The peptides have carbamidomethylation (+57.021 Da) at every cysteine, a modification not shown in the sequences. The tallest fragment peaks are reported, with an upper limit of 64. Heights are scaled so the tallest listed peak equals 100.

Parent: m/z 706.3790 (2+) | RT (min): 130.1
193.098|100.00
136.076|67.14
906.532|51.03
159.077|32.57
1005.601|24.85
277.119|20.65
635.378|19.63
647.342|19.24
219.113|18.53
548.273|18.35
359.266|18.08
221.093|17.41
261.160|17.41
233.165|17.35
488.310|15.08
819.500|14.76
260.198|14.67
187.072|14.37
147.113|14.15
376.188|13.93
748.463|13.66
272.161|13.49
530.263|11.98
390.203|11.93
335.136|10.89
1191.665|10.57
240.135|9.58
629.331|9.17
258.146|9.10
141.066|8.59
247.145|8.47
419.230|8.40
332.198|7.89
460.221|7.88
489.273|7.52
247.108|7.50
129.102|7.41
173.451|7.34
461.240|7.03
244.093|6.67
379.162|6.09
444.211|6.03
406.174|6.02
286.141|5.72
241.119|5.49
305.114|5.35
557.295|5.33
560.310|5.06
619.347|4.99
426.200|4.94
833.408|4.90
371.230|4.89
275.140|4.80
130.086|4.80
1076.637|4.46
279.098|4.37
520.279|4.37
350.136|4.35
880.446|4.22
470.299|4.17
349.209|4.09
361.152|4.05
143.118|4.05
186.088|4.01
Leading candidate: GYNAVSALFEVLK with an M+1 precursor - low; alternatively GYN[+0.9840]AVSALFEVLK - very low
Fragment ions under the best match:
193.098|100.00 [a2]
136.076|67.14 [immonium Y]
906.532|51.03 [y8]
159.077|32.57 [internal SA]
1005.601|24.85 [y9]
277.119|20.65 [internal FE]
635.378|19.63 [y5]
647.342|19.24 [unassigned]
219.113|18.53 [unassigned]
548.273|18.35 [unassigned]
359.266|18.08 [y3]
221.093|17.41 [b2]
261.160|17.41 [internal LF]
233.165|17.35 [internal LF-CO]
488.310|15.08 [y4]
819.500|14.76 [y7]
260.198|14.67 [y2]
187.072|14.37 [unassigned]
147.113|14.15 [y1]
376.188|13.93 [internal FEV]
748.463|13.66 [y6]
272.161|13.49 [internal SAL]
530.263|11.98 [unassigned]
390.203|11.93 [internal LFE]
335.136|10.89 [b3]
1191.665|10.57 [unassigned]
240.135|9.58 [internal AVS-H2O]
629.331|9.17 [unassigned]
258.146|9.10 [internal AVS]
141.066|8.59 [internal SA-H2O]
247.145|8.47 [unassigned]
419.230|8.40 [internal SALF]
332.198|7.89 [internal ALF]
460.221|7.88 [unassigned]
489.273|7.52 [internal LFEV]
247.108|7.50 [unassigned]
129.102|7.41 [y1-H2O]
173.451|7.34 [unassigned]
461.240|7.03 [internal ALFE]
244.093|6.67 [unassigned]
379.162|6.09 [unassigned]
444.211|6.03 [unassigned]
406.174|6.02 [b4]
286.141|5.72 [unassigned]
241.119|5.49 [unassigned]
305.114|5.35 [unassigned]
557.295|5.33 [unassigned]
560.310|5.06 [unassigned]
619.347|4.99 [unassigned]
426.200|4.94 [unassigned]
833.408|4.90 [unassigned]
371.230|4.89 [internal VSAL]
275.140|4.80 [unassigned]
130.086|4.80 [y1-NH3]
1076.637|4.46 [y10]
279.098|4.37 [unassigned]
520.279|4.37 [unassigned]
350.136|4.35 [unassigned]
880.446|4.22 [unassigned]
470.299|4.17 [y4-H2O]
349.209|4.09 [unassigned]
361.152|4.05 [unassigned]
143.118|4.05 [unassigned]
186.088|4.01 [internal NA]

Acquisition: Taxon: Fusobacterium nucleatum subsp. nucleatum ATCC 23726. Protein digestion was performed with trypsin. Spectra were acquired by HCD fragmentation; the instrument was Orbitrap Fusion.